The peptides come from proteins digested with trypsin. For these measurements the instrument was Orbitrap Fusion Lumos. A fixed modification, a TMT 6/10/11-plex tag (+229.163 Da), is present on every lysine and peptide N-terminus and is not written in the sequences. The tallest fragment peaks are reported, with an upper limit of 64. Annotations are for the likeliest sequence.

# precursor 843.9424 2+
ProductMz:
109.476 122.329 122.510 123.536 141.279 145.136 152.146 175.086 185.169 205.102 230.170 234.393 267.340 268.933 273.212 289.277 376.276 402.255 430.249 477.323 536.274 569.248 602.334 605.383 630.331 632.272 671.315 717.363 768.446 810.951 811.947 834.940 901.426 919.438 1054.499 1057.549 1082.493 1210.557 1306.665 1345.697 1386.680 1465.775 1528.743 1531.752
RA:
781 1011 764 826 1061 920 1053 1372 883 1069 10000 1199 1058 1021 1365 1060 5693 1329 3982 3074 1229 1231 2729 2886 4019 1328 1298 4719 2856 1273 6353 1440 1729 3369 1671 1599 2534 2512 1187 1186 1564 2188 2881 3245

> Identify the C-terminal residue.
Lysine, symbol K.

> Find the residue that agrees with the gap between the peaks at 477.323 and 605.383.
The interval measures 128.060 and matches glutamine (Q), residue mass 128.059.

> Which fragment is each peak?
376.276  y1
477.323  y2
605.383  y3
768.446  y4
1057.549  y6
1386.680  y9
430.249  b2
630.331  b4
717.363  b5
919.438  b6
1082.493  b7
1210.557  b8
901.426  b6-H2O
273.212  a1
402.255  a2
602.334  a4
1054.499  a7
834.940  precursor-H2O++
230.170  tag ion

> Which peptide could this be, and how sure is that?
AEAESW(ox)YQTK
Match confidence: 0.90

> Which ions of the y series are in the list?
y1, y2, y3, y4, y6 and y9.

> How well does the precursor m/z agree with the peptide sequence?
m/z (calc) = 843.9406; error = +2.1 ppm.